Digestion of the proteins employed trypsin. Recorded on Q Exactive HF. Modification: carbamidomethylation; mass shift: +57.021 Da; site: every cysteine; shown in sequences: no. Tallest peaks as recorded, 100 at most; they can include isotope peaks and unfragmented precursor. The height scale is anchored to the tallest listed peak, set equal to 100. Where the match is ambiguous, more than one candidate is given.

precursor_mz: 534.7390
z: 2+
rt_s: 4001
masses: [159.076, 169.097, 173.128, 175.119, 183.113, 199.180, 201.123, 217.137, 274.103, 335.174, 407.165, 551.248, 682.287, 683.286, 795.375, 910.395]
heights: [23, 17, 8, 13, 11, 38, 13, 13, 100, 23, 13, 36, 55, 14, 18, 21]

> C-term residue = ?
Lysine, K.

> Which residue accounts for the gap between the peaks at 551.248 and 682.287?
Spacing 131.039 -> methionine (M), residue mass 131.040.

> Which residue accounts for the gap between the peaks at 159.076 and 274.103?
Difference 115.027, in line with aspartate (D) (residue mass 115.027).

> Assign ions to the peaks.
159.076 [b2], 274.103 [b3], 335.174 [y3], 551.248 [y5], 682.287 [y6], 683.286 [y6 13C], 795.375 [y7], 910.395 [y8]

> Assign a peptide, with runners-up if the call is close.
TGDIMSEGMK (prob. 99%)

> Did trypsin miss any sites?
No missed cleavages.

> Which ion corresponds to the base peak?
m/z 274.103 corresponds to b3, i.e. the first 3 residues (TGD), charge 1+.